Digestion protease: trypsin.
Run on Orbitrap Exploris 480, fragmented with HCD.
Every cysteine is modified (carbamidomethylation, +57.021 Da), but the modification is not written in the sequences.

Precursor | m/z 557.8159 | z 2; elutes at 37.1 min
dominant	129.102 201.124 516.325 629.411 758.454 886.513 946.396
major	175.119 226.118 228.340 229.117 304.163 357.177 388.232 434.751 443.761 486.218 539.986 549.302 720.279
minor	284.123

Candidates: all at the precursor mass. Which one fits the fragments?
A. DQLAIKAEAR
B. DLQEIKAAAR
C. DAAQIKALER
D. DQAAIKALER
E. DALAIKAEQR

B; DLQEIKAAAR. b and y ions matched: 3 for A, 10 for B, 2 for C, 2 for D and 1 for E.

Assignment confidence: almost certain
Marked peaks: {"175.119": "y1", "201.124": "a2", "229.117": "b2", "357.177": "b3", "388.232": "y4", "434.751": "y8-H2O²⁺", "443.761": "y8²⁺", "486.218": "b4", "516.325": "y5", "549.302": "prec-NH3²⁺", "629.411": "y6", "758.454": "y7", "886.513": "y8"}